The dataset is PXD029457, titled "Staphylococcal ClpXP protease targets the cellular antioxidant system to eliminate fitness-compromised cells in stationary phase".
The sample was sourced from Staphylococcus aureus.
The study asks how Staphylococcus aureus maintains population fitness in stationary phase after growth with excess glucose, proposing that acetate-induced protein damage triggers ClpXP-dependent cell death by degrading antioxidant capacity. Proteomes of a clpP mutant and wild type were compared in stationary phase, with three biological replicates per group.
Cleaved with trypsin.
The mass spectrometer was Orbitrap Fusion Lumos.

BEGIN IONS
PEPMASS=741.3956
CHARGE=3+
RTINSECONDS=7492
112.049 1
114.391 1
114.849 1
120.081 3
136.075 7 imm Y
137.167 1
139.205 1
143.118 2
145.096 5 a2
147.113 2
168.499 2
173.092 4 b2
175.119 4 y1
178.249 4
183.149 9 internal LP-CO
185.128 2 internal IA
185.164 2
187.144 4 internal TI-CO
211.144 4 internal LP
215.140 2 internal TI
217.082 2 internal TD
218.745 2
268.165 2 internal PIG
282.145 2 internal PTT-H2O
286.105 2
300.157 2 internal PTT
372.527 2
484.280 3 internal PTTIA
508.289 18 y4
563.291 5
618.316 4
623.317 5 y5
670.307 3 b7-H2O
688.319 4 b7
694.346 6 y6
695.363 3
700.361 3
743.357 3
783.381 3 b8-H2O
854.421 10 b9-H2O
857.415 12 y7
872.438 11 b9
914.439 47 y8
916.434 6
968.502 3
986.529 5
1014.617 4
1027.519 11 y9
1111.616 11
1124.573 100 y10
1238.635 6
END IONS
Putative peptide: TATDPTTIALLPIGYADGYLR
Confidence: 99%
Modifications: none
Elemental formula: C101H160N24O32
Theoretical neutral mass: 2221.1630 Da
Error: +0.9 ppm
Backbone bonds with an ion: 11 of 20
Protein: Alanine racemase 1 (alr1, P63479)
Residues: 270-290
Neutral mass: 2221.165 Da
Cleavage: one end was not made by the enzyme